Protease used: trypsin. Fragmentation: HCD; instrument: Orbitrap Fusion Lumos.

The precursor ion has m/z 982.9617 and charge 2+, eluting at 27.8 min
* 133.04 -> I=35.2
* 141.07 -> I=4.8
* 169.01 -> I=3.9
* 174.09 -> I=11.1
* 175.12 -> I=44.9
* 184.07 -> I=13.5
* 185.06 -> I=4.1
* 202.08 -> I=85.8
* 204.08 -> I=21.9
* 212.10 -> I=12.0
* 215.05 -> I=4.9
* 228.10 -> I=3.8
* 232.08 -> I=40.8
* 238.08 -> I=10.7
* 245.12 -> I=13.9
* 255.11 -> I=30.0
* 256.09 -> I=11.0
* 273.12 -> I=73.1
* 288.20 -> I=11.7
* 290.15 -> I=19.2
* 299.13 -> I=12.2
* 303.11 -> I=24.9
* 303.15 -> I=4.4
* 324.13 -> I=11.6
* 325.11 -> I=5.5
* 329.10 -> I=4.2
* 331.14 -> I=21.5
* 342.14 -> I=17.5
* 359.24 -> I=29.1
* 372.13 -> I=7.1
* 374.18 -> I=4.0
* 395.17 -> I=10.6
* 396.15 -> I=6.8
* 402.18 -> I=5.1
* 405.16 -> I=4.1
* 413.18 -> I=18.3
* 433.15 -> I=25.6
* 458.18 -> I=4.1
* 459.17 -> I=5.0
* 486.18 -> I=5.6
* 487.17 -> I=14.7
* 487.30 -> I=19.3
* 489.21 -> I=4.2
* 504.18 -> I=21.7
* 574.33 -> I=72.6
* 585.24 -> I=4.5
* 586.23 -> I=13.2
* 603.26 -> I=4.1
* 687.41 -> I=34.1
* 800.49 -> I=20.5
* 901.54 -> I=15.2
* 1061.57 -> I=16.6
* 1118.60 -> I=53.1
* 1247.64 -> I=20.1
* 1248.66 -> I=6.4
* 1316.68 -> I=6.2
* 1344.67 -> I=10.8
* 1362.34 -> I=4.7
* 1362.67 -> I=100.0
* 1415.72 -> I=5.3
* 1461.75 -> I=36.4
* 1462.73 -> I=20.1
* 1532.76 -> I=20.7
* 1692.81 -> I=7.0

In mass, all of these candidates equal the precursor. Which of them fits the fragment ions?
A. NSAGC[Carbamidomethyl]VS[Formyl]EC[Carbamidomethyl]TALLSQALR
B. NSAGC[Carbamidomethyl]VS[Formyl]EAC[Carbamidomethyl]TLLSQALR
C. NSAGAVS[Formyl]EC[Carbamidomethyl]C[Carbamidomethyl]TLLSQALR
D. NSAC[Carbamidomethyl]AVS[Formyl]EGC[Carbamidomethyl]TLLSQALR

D - NSAC[Carbamidomethyl]AVS[Formyl]EGC[Carbamidomethyl]TLLSQALR.

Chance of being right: 0.90
Labelled peaks: 1362.67 [y12], 202.08 [b2], 273.12 [b3], 574.33 [y5], 1118.60 [y10], 175.12 [y1], 232.08 [int. AC[Carbamidomethyl]], 1461.75 [y13], 133.04 [C(cam) immonium], 687.41 [y6], 255.11 [b3-H2O], 359.24 [y3], 433.15 [b4], 303.11 [int. AC[Carbamidomethyl]A], 204.08 [int. AC[Carbamidomethyl]-CO], 504.18 [b5], 331.14 [int. C[Carbamidomethyl]AV], 1532.76 [y14], 800.49 [y7], 1247.64 [y11], 487.30 [y4], 1061.57 [y9], 901.54 [y8], 487.17 [b5-NH3], 245.12 [a3], 184.07 [b2-H2O], 586.23 [b6-NH3], 288.20 [y2], 174.09 [a2], 256.09 [b3-NH3], 1344.67 [y12-H2O], 1692.81 [y15], 486.18 [b5-H2O], 402.18 [int. AC[Carbamidomethyl]AV], 585.24 [b6-H2O], 185.06 [b2-NH3], 603.26 [b6]